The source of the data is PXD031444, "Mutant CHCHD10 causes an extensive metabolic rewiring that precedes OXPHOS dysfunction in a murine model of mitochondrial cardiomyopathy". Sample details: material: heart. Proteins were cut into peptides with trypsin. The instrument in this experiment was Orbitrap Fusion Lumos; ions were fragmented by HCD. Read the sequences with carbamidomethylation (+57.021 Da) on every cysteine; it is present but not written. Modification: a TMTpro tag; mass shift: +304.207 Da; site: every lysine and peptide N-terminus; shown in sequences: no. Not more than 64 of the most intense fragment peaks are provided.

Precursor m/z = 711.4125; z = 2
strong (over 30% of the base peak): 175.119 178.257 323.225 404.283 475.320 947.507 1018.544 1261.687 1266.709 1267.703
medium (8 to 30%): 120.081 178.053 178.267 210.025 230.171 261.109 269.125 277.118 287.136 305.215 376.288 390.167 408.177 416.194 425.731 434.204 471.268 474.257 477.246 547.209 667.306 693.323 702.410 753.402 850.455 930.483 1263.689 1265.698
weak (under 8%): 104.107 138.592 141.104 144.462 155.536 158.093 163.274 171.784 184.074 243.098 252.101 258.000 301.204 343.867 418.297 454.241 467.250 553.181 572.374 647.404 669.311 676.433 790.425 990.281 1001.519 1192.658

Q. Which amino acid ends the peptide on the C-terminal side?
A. Arginine (R).

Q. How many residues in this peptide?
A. Length: 13 residues.

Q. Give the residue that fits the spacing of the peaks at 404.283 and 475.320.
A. They sit 71.037 apart, and that matches alanine (A) (residue mass 71.037).

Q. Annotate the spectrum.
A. y1-NH3 (158.093); y1 (175.119); tag ion (305.215); a1 (376.288); b1 (404.283); y10(2+) (425.731); y5-NH3 (454.241); y5 (471.268); y11(2+) (474.257); b2 (475.320); int. PPPGGA (477.246); b3 (572.374); precursor-H2O(2+) (702.410); y9 (753.402); y10 (850.455); y11-NH3 (930.483); y11 (947.507); y12-NH3 (1001.519); y12 (1018.544)

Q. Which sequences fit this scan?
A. VAPPPGGAPGAAR
How sure: 0.99
Not ruled out: -

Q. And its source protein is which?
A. Egl nine homolog 1 (Egln1, Q91YE3), residues 75 to 87.